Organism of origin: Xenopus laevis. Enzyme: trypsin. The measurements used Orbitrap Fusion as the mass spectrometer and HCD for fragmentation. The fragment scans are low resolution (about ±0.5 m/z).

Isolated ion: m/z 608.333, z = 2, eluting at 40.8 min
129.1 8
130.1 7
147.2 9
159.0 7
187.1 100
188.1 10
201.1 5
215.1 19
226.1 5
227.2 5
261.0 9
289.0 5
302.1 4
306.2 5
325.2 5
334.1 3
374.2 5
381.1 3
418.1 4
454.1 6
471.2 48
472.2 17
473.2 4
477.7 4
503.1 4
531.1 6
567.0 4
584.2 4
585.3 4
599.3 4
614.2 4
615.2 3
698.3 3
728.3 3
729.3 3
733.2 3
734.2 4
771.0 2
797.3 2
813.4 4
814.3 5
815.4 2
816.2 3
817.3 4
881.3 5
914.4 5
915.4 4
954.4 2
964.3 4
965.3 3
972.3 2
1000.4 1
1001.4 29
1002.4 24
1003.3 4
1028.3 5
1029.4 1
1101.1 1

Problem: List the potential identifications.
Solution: TISTDNIPLNK - 0.99

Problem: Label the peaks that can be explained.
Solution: {"129.1": "y1-H2O", "147.2": "y1", "187.1": "a2", "215.1": "b2", "261.0": "y2", "302.1": "b3", "374.2": "y3", "454.1": "y4-NH3", "471.2": "y4", "472.2": "y4 isotope", "584.2": "y5", "599.3": "parent-H2O++", "614.2": "b6-H2O", "698.3": "y6", "728.3": "b7-NH3", "813.4": "y7", "814.3": "a8", "914.4": "y8", "915.4": "y8 isotope", "1001.4": "y9"}

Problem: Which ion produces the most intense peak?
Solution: m/z 187.1 is identified as a2, representing the first 2 residues (TI), charge 1+, minus CO.